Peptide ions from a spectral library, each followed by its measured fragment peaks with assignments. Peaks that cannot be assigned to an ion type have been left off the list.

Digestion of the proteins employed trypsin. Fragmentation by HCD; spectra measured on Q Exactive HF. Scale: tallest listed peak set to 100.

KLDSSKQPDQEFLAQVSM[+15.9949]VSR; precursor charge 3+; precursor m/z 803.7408
101.072	30	imm(Q)
120.081	55	imm(F)
175.119	39	y1
242.185	17	b2
262.152	20	y2
341.146	36	internal QPD
357.215	26	b3
470.188	31	internal PDQE
531.288	55	b5
595.287	69	y5
617.257	20	internal PDQEF
620.296	14	b11-17(2+)
628.812	29	b11(2+)
659.373	29	b6
693.828	19	b12-17(2+)
694.355	71	y6
702.351	37	b12(2+)
758.421	55	y7-64
758.880	18	b13(2+)
769.423	30	b7-18
770.405	17	b7-17
787.438	36	b7
822.413	64	y7
829.454	100	y8-64
858.428	15	b15(2+)
893.453	98	y8
942.536	47	y9-64
999.492	16	b9
1006.539	43	y9
1089.603	20	y10-64
1153.611	22	y10
Reliability: confident

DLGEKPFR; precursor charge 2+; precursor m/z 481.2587
102.055	4	imm(E)
120.081	10	imm(F)
143.118	7	internal LG-28
158.093	3	y1-17
159.077	4	internal GE-28
171.112	3	internal LG
175.119	22	y1
187.071	8	internal GE
201.123	100	a2
229.118	17	b2
274.171	5	y4(2+)
286.139	9	b3
322.186	3	y2
367.203	25	y6(2+)
402.213	8	y3-17
419.240	49	y3
423.743	16	y7(2+)
472.748	3	prec-17(2+)
547.334	30	y4
676.375	8	y5
716.370	4	y6-17
733.399	56	y6
Reliability: confident

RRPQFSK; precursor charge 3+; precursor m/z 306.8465
112.087	11	imm(R-17)
120.081	100	imm(F)
129.102	80	y1-18
130.086	54	y1-17
147.113	23	y1
157.108	16	b2(2+)
234.145	13	y2
261.151	13	b4-17(2+)
269.664	65	b4(2+)
295.152	7	y5-17(2+)
296.183	40	b2-17
301.174	6	prec-17(3+)
343.198	25	b5(2+)
377.708	29	b6-18(2+)
381.213	7	y3
386.715	45	b6(2+)
410.261	25	b3
492.245	10	y4-17
521.294	47	b4-17
668.357	8	b5-17
Reliability: confident